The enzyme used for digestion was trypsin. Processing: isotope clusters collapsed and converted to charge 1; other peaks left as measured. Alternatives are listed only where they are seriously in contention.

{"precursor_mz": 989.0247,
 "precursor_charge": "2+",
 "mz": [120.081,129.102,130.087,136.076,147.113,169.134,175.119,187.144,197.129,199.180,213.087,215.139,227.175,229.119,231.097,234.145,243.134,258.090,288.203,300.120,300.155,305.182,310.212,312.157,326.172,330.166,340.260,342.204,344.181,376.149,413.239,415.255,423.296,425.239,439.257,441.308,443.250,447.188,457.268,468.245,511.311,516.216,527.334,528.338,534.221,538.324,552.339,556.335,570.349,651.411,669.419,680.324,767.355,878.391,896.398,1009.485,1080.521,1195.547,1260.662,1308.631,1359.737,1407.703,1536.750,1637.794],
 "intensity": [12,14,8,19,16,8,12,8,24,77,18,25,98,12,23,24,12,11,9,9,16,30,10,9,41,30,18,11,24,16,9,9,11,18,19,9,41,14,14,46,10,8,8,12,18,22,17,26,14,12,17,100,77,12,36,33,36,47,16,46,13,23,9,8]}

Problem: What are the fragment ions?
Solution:
y1 +K: 147.113
y2 +S: 234.145
y3 +A: 305.182
y4 +Y: 468.245
y6 +PD: 680.324
y7 +S: 767.355
y8 +E: 896.398
y9 +L: 1009.485
y10 +A: 1080.521
y11 +D: 1195.547
y12 +I: 1308.631
y13 +V: 1407.703
y14 +E: 1536.750
y15 +T: 1637.794
b2 +LI: 227.175
b3 +L: 340.260
b4 +T: 441.308
b5 +E: 570.349
b6 +V: 669.419
y1-H2O: 129.102
y1-NH3: 130.087
y8-H2O: 878.391
b4-H2O: 423.296
b5-H2O: 552.339
b6-H2O: 651.411
a2: 199.180
LT-CO internal: 187.144
LT-H2O internal: 197.129
PD internal: 213.087
LT internal: 215.139
EV internal: 229.119
TE internal: 231.097
LE internal: 243.134
SPD internal: 300.120
IDA internal: 300.155
TEV-H2O internal: 312.157
LTE-H2O internal: 326.172
TEV internal: 330.166
EVI internal: 342.204
LTE internal: 344.181
PDY internal: 376.149
IDAL internal: 413.239
LTEV internal: 443.250
PDYA internal: 447.188
ILTE internal: 457.268
PDYAS internal: 534.221
Imm-Y: 136.076

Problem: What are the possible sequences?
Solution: LILTEVIDALESPDYASK (confidence 99%)

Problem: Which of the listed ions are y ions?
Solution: y1, y2, y3, y4, y6, y7, y8, y9, y10, y11, y12, y13, y14 and y15.